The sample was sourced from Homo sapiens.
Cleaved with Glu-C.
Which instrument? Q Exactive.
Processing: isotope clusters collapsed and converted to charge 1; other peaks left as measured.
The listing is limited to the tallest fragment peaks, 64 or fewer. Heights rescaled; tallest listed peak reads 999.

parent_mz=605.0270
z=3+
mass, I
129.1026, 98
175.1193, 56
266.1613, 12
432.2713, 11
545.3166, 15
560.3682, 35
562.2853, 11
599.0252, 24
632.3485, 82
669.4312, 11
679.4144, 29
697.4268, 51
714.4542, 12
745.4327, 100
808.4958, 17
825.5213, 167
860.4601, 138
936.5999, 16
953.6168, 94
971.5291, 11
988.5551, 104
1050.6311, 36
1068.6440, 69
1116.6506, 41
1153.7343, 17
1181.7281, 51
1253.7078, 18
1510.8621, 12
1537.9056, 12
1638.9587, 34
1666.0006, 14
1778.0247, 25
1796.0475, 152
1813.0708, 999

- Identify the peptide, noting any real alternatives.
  {"FKRKHKKDISQNKR": "very strong, 99%"}

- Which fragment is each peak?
  175.1193: y1; 545.3166: y4; 632.3485: y5; 745.4327: y6; 860.4601: y7; 988.5551: y8; 1116.6506: y9; 1253.7078: y10; 1537.9056: y12; 1666.0006: y13; 432.2713: b3; 560.3682: b4; 697.4268: b5; 825.5213: b6; 953.6168: b7; 1068.6440: b8; 1181.7281: b9; 1510.8621: b12; 1638.9587: b13; 971.5291: y8-NH3; 679.4144: b5-H2O; 808.4958: b6-NH3; 1050.6311: b8-H2O; 669.4312: a5; 1153.7343: a9; 599.0252: prec-H2O+++; 1813.0708: prec; 266.1613: int KH

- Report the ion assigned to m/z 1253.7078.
  The peak at m/z 1253.7078 is assigned to y10, which represents the last 10 residues (HKKDISQNKR), charge 1+.

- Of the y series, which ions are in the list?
  y1, y4, y5, y6, y7, y8, y9, y10, y12 and y13.